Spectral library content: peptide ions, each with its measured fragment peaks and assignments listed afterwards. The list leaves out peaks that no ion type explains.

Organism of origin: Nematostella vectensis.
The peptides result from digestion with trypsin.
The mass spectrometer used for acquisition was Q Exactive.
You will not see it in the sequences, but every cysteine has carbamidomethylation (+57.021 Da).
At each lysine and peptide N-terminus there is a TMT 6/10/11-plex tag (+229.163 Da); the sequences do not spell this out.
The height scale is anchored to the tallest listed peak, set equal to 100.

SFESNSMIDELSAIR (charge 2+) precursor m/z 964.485
• x: 102.055; height: 9; annotation: imm E
• x: 104.053; height: 9; annotation: imm M
• x: 112.087; height: 9; annotation: imm R-NH3
• x: 120.080; height: 27; annotation: imm F
• x: 175.118; height: 77; annotation: y1
• x: 230.169; height: 100; annotation: tag ion
• x: 271.176; height: 9; annotation: y2-NH3
• x: 272.159; height: 6; annotation: internal-LSA
• x: 288.202; height: 6; annotation: y2
• x: 289.206; height: 13; annotation: a1
• x: 317.200; height: 29; annotation: b1
• x: 436.273; height: 6; annotation: a2
• x: 446.270; height: 6; annotation: y4
• x: 464.269; height: 8; annotation: b2
• x: 559.354; height: 15; annotation: y5
• x: 565.317; height: 11; annotation: a3
• x: 593.312; height: 22; annotation: b3
• x: 688.396; height: 45; annotation: y6
• x: 794.387; height: 11; annotation: b5
• x: 803.420; height: 7; annotation: y7
• x: 881.412; height: 12; annotation: b6
• x: 916.500; height: 6; annotation: y8
• x: 1012.453; height: 15; annotation: b7
• x: 1125.543; height: 6; annotation: b8
• x: 1240.561; height: 8; annotation: b9
• x: 1335.649; height: 8; annotation: y12
Match confidence: very high, 99%

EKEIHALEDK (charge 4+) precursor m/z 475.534
• x: 102.055; height: 2; annotation: imm E
• x: 110.071; height: 100; annotation: imm H
• x: 157.133; height: 10; annotation: internal-AL-CO
• x: 181.107; height: 1; annotation: internal-HA-CO
• x: 185.128; height: 3; annotation: internal-AL
• x: 209.102; height: 2; annotation: internal-HA
• x: 215.138; height: 3; annotation: internal-EI-CO
• x: 230.169; height: 15; annotation: tag ion
• x: 243.133; height: 2; annotation: internal-EI
• x: 251.149; height: 1; annotation: internal-IH
• x: 322.186; height: 1; annotation: internal-IHA
• x: 376.274; height: 26; annotation: y1
• x: 602.332; height: 7; annotation: y3-H2O
• x: 620.342; height: 28; annotation: y3
• x: 716.466; height: 3; annotation: b2
• x: 733.425; height: 11; annotation: y4
• x: 804.463; height: 4; annotation: y5
• x: 817.515; height: 9; annotation: a3
• x: 845.509; height: 58; annotation: b3
• x: 930.598; height: 18; annotation: a4
• x: 958.593; height: 83; annotation: b4
• x: 1067.656; height: 33; annotation: a5
• x: 1095.651; height: 54; annotation: b5
• x: 1138.693; height: 4; annotation: a6
• x: 1166.688; height: 13; annotation: b6
• x: 1279.771; height: 1; annotation: b7
• x: 1523.840; height: 1; annotation: b9
Match confidence: very high, 99%

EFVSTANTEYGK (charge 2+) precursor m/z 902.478
• x: 120.081; height: 7; annotation: imm F
• x: 136.075; height: 3; annotation: imm Y
• x: 230.169; height: 100; annotation: tag ion
• x: 331.216; height: 26; annotation: a1
• x: 359.211; height: 64; annotation: b1
• x: 376.274; height: 24; annotation: y1
• x: 433.296; height: 47; annotation: y2
• x: 478.284; height: 16; annotation: a2
• x: 506.280; height: 70; annotation: b2
• x: 577.353; height: 18; annotation: a3
• x: 596.358; height: 45; annotation: y3
• x: 605.347; height: 45; annotation: b3
• x: 664.388; height: 3; annotation: a4
• x: 674.370; height: 4; annotation: b4-H2O
• x: 692.379; height: 24; annotation: b4
• x: 708.376; height: 8; annotation: y4-NH3
• x: 725.399; height: 15; annotation: y4
• x: 765.433; height: 6; annotation: a5
• x: 775.417; height: 11; annotation: b5-H2O
• x: 793.426; height: 18; annotation: b5
• x: 826.447; height: 16; annotation: y5
• x: 846.453; height: 7; annotation: b6-H2O
• x: 864.463; height: 17; annotation: b6
• x: 923.465; height: 4; annotation: y6-NH3
• x: 940.490; height: 24; annotation: y6
• x: 950.509; height: 3; annotation: a7
• x: 978.506; height: 15; annotation: b7
• x: 1011.527; height: 21; annotation: y7
• x: 1079.551; height: 8; annotation: b8
• x: 1112.573; height: 18; annotation: y8
• x: 1180.605; height: 3; annotation: a9
• x: 1190.588; height: 5; annotation: b9-H2O
• x: 1199.607; height: 48; annotation: y9
• x: 1208.594; height: 20; annotation: b9
• x: 1298.673; height: 15; annotation: y10
• x: 1371.659; height: 10; annotation: b10
• x: 1428.682; height: 6; annotation: b11
• x: 1445.742; height: 19; annotation: y11
Match confidence: very high, 99%